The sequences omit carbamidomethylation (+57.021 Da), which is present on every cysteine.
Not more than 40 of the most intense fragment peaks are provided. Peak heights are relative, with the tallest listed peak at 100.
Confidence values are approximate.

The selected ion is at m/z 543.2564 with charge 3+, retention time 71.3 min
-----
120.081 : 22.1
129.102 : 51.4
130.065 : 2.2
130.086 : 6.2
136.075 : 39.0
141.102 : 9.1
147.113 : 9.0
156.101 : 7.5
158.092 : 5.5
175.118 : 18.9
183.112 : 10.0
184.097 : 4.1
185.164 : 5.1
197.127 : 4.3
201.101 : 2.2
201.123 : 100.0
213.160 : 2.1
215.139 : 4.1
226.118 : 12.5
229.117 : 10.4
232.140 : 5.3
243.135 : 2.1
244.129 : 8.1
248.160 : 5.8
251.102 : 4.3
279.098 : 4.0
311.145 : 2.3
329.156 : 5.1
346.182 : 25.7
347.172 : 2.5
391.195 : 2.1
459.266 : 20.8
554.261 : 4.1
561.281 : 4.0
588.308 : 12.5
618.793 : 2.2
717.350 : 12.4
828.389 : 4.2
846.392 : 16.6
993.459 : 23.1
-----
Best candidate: DLYDKFEEELGNR (0.99)
Elemental formula: C71H106N18O26
Error: -3.2 ppm
Intensity explained: 71%
Backbone bonds with an ion: 10 of 12
Source protein: Ribonuclease 3 (Drosha, Q5HZJ0)
Species: Mus musculus
Peak annotations:
175.118,y1
346.182,y3
459.266,y4
588.308,y5
717.350,y6
846.392,y7
993.459,y8
561.281,y9^2
618.793,y10^2
229.117,b2
158.092,y1-NH3
329.156,y3-NH3
828.389,y7-H2O
201.123,a2
215.139,internal EL-CO
243.135,internal EL
244.129,internal DK
251.102,internal YD-CO
279.098,internal YD
391.195,internal DKF
554.261,internal YDKF
120.081,imm F
136.075,imm Y

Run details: The sample under study is from Mus musculus. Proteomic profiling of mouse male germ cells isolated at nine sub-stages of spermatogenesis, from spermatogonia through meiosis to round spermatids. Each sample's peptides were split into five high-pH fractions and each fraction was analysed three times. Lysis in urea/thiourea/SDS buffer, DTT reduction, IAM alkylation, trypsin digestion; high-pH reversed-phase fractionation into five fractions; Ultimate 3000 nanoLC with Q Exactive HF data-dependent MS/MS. Sample conditions: material: male germ cells; fraction: fraction 1. Proteolytic enzyme: trypsin. Instrument used: Q Exactive HF. Fragmentation used: HCD.